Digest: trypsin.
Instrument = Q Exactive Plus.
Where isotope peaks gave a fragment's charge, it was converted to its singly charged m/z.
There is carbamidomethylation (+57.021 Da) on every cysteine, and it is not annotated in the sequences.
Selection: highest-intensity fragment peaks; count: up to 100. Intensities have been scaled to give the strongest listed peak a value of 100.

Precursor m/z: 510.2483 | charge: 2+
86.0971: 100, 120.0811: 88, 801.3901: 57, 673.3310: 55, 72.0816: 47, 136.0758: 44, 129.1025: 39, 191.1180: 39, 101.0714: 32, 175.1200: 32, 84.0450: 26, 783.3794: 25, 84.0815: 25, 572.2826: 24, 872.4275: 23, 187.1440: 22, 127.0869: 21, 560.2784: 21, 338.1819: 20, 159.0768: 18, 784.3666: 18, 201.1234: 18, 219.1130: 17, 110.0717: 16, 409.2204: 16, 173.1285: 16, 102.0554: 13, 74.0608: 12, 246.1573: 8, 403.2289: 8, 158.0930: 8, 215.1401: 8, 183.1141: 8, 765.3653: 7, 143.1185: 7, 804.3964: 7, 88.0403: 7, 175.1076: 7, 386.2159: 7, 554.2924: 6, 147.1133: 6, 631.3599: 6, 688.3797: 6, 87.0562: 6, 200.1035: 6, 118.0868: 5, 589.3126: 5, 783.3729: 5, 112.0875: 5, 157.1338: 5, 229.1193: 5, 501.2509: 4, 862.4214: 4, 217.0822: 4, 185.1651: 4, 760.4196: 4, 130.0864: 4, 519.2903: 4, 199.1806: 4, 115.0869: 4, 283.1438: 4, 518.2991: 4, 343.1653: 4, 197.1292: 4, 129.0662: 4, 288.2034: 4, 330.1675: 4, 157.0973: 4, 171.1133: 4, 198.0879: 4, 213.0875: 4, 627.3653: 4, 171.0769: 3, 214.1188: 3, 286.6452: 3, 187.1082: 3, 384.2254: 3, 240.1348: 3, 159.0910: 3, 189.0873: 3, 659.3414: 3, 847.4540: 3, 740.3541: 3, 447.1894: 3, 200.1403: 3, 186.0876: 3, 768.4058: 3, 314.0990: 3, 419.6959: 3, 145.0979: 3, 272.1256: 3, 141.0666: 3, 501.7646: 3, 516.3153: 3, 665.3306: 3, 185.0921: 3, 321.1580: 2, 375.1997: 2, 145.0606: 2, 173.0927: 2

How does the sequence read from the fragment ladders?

Neutral mass 1018.482 Da (precursor m/z 510.2483, 2+).

y ladder from the C-terminus, baseline water + proton = 19.018:
y1 175.1200: +156.1022 = R
y2 338.1819: +163.0619 = Y
y3 409.2204: +71.0385 = A
y4 572.2826: +163.0622 = Y
y5 673.3310: +101.0484 = T
y6 801.3901: +128.0591 = Q
y7 872.4275: +71.0374 = A
Last y -> MH+ (whole peptide): 147.06 = F

It matches FAQTYAYR, which is 1018.487 Da by calculation.

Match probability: 90%
Fragment annotation: 175.1200 [y1], 338.1819 [y2], 409.2204 [y3], 572.2826 [y4], 286.6452 [y4++], 673.3310 [y5], 801.3901 [y6], 872.4275 [y7], 219.1130 [b2], 158.0930 [y1-NH3], 321.1580 [y2-NH3], 783.3794 [y6-H2O], 784.3666 [y6-NH3], 191.1180 [a2], 501.2509 [parent-H2O++], 74.0608 [imm(T)], 84.0450 [imm(Q-NH3)], 101.0714 [imm(Q)], 112.0875 [imm(R-NH3)], 120.0811 [imm(F)], 136.0758 [imm(Y)]